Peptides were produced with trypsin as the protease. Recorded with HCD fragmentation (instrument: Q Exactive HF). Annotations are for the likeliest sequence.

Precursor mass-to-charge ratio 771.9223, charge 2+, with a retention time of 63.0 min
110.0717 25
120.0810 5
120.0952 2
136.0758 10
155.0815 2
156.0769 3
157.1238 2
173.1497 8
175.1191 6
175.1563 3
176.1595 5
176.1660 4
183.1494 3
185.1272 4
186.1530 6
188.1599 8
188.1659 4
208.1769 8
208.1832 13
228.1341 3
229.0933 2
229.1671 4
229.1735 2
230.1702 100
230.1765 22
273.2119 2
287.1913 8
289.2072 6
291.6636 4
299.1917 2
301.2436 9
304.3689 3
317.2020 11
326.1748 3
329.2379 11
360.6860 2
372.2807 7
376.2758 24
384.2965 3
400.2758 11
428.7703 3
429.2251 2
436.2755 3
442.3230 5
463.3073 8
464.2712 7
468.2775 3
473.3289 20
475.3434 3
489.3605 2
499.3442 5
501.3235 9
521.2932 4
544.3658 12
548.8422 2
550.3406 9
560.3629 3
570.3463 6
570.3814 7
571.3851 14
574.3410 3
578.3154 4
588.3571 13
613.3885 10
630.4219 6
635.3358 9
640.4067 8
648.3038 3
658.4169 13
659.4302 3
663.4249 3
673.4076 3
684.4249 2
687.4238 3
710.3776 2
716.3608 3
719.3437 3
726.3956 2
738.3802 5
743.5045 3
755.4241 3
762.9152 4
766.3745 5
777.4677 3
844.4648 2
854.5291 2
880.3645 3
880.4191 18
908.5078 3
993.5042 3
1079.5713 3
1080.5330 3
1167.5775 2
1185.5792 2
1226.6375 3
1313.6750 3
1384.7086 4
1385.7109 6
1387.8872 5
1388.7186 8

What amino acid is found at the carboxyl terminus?
K, lysine.

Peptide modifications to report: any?
Yes. The peptide carries the following: a TMT 6/10/11-plex tag on the N-terminus and a TMT 6/10/11-plex tag on K11.

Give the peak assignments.
  376.2758 y1 +K(tmt)
  463.3073 y2 +S
  550.3406 y3 +S
  663.4249 y4 +L
  777.4677 y5 +N
  908.5078 y6 +M
  1079.5713 y9 +GGG
  1226.6375 y10 +F
  317.2020 b1 +(tmt)-S
  464.2712 b2 +F
  521.2932 b3 +G
  578.3154 b4 +G
  635.3358 b5 +G
  766.3745 b6 +M
  880.4191 b7 +N
  993.5042 b8 +L
  1080.5330 b9 +S
  1167.5775 b10 +S
  289.2072 a1
  436.2755 a2
  738.3802 a6
  762.9152 prec-H2O 2+
  120.0810 imm F
  230.1702 tag ion

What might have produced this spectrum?
(tmt)-SFGGGMNLSSK(tmt), 0.99

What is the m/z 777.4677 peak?
You are looking at y5 at m/z 777.4677, which corresponds to the last 5 residues (NLSSK), charge 1+.

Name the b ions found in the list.
b1, b2, b3, b4, b5, b6, b7, b8, b9 and b10.